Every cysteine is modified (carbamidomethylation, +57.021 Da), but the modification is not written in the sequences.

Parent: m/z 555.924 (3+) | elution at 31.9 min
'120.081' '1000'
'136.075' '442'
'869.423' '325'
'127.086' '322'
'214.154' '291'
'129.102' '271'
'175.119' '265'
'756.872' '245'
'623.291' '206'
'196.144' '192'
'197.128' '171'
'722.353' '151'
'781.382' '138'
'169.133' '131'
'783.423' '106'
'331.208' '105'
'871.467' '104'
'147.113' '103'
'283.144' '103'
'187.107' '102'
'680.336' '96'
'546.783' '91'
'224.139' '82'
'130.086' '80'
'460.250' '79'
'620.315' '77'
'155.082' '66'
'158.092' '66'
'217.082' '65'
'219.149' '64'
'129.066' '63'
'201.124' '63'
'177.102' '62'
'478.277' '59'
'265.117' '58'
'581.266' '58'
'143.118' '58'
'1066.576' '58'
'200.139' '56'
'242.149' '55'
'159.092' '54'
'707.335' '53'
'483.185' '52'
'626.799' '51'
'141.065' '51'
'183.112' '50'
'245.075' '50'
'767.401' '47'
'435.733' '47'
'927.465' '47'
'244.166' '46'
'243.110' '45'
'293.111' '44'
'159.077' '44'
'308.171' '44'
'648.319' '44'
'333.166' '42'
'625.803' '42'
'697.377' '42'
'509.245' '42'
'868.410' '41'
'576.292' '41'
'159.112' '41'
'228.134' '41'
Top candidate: IDMSEYTEQHSVAR (uncertain, 60%)
Annotation: imm Y (136.08), y1-NH3 (158.09), y1 (175.12), a2 (201.12), y6-NH3 (680.34), y6 (697.38), y8 (927.47)

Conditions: The sample under study is from Phaeodactylum tricornutum. Recorded for this sample: material: cells. Peptides were generated by digestion with trypsin. Mass spectrometer: Q Exactive Plus.